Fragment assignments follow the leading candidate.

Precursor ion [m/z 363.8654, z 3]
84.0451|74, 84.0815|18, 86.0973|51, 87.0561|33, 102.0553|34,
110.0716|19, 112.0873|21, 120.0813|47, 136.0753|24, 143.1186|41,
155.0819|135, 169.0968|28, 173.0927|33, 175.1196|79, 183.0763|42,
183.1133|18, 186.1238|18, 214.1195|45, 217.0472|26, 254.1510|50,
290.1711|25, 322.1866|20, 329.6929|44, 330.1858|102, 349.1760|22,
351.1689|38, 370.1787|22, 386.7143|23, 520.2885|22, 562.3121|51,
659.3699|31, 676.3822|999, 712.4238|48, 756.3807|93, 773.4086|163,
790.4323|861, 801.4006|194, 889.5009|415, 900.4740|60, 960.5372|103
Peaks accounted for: {"immonium E-H2O": 84.0451, "immonium N": 87.0561, "a1": 102.0553, "immonium R-NH3": 112.0873, "immonium F": 120.0813, "a2": 173.0927, "y1": 175.1196, "b2-H2O": 183.0763, "int VN-CO": 186.1238, "int VN": 214.1195, "y4 2+": 290.1711, "y2": 322.1866, "y5-H2O 2+": 329.6929, "y5-NH3 2+": 330.1858, "y6-H2O 2+": 386.7143, "y4-NH3": 562.3121, "y5-NH3": 659.3699, "y5": 676.3822, "y6-NH3": 773.4086, "y6": 790.4323, "y7": 889.5009, "y8": 960.5372}
Putative IDs:
1. EAVNPTRFR - 99%
Calculated mass: 1088.5727 Da | Precursor mass error: +1.5 ppm | Share of listed intensity explained: 78% | Cleavages seen: 7 of 8 | Organism: Homo sapiens | Order not fixed by the main ion series: T6-R7

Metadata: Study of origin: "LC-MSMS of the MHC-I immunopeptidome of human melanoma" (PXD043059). Derived from Homo sapiens. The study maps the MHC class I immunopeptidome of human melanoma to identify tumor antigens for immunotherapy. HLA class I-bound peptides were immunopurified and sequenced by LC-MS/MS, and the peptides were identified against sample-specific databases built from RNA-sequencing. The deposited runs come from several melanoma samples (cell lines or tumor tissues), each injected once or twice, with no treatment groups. Conditions of this sample: extract: MHC class I immunoprecipitated peptides. Enzyme: none (no digestion step). The measurements were made on orbitrap.